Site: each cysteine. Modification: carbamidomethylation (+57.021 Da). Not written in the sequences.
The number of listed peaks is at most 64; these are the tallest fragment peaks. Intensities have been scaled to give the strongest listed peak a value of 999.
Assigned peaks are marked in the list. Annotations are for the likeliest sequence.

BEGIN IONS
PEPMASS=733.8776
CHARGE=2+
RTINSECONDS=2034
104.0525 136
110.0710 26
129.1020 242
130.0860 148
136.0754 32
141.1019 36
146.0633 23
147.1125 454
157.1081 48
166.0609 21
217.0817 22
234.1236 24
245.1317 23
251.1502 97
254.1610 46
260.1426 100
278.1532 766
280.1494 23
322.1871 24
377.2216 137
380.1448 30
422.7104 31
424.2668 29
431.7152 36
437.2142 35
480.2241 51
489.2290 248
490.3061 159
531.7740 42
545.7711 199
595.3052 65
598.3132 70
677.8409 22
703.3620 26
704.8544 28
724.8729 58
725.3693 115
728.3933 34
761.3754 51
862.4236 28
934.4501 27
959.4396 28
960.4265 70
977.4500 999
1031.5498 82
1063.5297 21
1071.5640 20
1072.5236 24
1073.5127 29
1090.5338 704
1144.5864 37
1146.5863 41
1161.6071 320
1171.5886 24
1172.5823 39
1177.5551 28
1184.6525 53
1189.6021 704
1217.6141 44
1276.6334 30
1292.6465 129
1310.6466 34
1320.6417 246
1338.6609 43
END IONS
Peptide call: unassigned

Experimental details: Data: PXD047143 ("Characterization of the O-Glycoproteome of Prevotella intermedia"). Sample source (organism): Prevotella intermedia ATCC 25611 = DSM 20706. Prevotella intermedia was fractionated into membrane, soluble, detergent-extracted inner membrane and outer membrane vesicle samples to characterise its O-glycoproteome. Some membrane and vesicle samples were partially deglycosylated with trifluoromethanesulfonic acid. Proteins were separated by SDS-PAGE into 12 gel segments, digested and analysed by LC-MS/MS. Sample conditions: strain: ATCC 25611. Proteolysis was carried out with trypsin. These spectra were measured on Orbitrap Fusion Lumos.